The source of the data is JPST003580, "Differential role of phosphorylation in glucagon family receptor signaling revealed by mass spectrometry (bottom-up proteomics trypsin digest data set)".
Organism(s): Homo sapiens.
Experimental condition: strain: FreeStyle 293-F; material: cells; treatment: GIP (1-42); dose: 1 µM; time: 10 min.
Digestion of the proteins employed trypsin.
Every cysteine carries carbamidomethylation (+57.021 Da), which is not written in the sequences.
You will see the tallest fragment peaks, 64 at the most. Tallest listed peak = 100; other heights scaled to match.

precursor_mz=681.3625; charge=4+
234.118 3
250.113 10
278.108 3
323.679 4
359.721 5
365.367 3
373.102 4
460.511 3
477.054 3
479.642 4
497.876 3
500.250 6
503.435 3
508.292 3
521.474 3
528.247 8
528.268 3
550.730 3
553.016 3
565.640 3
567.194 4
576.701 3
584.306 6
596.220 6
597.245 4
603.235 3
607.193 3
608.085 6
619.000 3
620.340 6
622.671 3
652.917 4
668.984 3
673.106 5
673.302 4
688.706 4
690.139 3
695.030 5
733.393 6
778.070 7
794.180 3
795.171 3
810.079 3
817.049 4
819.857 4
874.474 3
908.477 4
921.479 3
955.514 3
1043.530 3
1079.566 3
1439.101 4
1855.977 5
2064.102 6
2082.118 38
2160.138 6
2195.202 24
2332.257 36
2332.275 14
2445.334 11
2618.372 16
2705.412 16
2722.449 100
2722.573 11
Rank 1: NYIHINLFTSFMLRAAAILSRDR
Confidence: 90%
Modifications: none | Elemental formula: C123H196N36O32S | Mass error: -12.0 ppm | Share of listed intensity explained: 47% | Protein: Gastric inhibitory polypeptide receptor (GIPR, P48546) | Organism: Homo sapiens | Precursor neutral mass: 2721.421 Da | Stretches of unproven order: N1-Y2, N6-L7, F8-R14, A15-I18, L19-R23
Identified fragments: 323.679 y5(2+); 619.000 y16(3+); 2082.118 y18; 2195.202 y19; 2332.275 y20; 2445.334 y21; 278.108 b2; 528.247 b4; 584.306 b14(3+); 955.514 y9-17; 2064.102 y18-18; 250.113 a2; 2722.449 precursor